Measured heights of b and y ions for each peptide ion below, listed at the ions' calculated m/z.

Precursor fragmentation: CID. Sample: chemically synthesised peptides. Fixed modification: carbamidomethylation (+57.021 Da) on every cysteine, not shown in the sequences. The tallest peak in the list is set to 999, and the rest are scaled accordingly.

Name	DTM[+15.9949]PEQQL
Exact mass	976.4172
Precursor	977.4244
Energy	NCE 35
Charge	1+
364.12:20 = b3
388.22:20 = y3
590.21:30 = b5
614.31:999 = y5
718.27:200 = b6
761.35:120 = y6
846.33:619 = b7
862.40:20 = y7

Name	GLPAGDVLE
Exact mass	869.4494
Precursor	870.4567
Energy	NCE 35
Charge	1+
511.25:40 = b6
532.26:20 = y5
610.32:360 = b7
700.35:999 = y7
723.40:500 = b8
813.44:70 = y8

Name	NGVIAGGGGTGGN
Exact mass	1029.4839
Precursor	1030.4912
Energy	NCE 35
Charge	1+
405.17:20 = y5
455.26:40 = b5
462.19:50 = y6
512.28:40 = b6
519.22:190 = y7
569.30:120 = b7
576.24:819 = y8
626.33:120 = b8
647.27:999 = y9
683.35:170 = b9
760.36:410 = y10
784.39:320 = b10
841.42:140 = b11
859.43:50 = y11
898.44:410 = b12
916.45:140 = y12